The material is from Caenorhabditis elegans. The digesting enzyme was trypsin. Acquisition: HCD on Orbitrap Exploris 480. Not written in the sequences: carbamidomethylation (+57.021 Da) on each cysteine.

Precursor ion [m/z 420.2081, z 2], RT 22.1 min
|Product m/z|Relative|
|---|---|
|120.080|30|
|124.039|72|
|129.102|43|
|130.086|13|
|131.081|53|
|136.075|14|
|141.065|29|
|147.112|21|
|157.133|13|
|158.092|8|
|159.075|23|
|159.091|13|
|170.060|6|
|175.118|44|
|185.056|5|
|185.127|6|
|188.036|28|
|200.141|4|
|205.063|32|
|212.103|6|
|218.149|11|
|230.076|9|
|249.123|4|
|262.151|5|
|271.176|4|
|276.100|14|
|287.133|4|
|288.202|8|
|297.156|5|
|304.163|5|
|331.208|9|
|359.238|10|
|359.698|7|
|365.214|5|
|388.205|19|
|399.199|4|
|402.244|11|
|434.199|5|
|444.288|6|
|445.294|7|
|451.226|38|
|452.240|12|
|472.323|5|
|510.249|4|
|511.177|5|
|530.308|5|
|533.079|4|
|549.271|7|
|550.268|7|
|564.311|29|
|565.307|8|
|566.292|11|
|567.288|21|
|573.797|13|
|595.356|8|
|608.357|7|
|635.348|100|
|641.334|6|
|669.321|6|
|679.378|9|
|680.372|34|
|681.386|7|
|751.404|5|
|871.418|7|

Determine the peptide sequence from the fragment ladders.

The precursor at m/z 420.2081 with charge 2+ has a neutral mass of 838.402 Da.

y ions, from the C-terminus, starting at water plus a proton (19.018):
y1 175.118: +156.100 = R
y2 304.163: +129.045 = E
y3 451.226: +147.063 = F
y4 564.311: +113.085 = L/I
y5 635.348: +71.037 = A
The last y ion falls 204.06 short of MH+, which corresponds to a gap that may be G + M(+15.99) (this step gives no order)

The b series is read from the N-terminus and starts from a proton (1.007):
b2 205.063: +204.056 = a gap that may be G + M(+15.99) (this step gives no order)
b3 276.100: +71.037 = A

Putting the steps together: {204.056}ALFER. This is not a full sequence. Any L could be I.

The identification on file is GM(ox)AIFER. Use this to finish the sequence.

204.056: GM(ox), 204.057 by calculation
Its calculated mass is 838.401 Da, and the precursor gives 838.402.

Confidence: 0.99
Annotated peaks: Imm-F 120.080; b2-64 141.065; y1-17 158.092; y1 175.118; b2 205.063; b3-64 212.103; b3 276.100; y2-17 287.133; y2 304.163; p-64^2 388.205; y3-17 434.199; y3 451.226; y4 564.311; y5 635.348